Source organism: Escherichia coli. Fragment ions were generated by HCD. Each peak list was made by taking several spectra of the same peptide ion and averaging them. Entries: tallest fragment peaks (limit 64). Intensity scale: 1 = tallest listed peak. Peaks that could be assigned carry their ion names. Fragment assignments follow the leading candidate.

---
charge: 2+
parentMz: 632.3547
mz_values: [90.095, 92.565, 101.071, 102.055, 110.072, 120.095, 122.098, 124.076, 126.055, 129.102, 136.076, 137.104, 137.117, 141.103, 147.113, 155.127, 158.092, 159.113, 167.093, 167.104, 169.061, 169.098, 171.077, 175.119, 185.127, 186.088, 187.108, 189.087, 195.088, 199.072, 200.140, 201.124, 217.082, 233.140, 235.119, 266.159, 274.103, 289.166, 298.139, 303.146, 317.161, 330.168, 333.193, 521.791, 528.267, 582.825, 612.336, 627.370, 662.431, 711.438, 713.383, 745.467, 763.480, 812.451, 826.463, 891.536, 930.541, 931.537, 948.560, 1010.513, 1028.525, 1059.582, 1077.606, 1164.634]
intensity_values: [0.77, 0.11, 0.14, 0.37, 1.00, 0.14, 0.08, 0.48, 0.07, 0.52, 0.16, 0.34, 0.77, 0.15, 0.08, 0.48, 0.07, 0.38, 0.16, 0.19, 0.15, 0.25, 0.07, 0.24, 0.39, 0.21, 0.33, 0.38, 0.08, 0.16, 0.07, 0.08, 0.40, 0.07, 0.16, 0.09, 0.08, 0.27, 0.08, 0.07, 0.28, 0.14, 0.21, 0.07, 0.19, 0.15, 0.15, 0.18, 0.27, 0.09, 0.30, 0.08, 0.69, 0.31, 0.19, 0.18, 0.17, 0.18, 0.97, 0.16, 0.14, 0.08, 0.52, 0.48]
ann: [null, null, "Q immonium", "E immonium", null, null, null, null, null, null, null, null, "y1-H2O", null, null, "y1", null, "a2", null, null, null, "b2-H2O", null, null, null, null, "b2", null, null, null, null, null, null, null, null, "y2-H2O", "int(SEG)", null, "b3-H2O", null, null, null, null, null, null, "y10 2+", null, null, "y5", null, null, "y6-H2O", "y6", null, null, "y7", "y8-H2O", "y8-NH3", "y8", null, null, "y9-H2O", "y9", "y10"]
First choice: VSEGQTVR[Label:13C(6)15N(4)]LEK[Label:13C(6)15N(2)] (secure, 99%)
Monoisotopic mass: 1262.6949 Da | Bond coverage: 7 of 10 | Protein: Large ribosomal subunit protein bL21 (rplU, P0AG48) | Protein positions: 14-24 | Organism: Escherichia coli | Residues the ladder does not order: V7-E10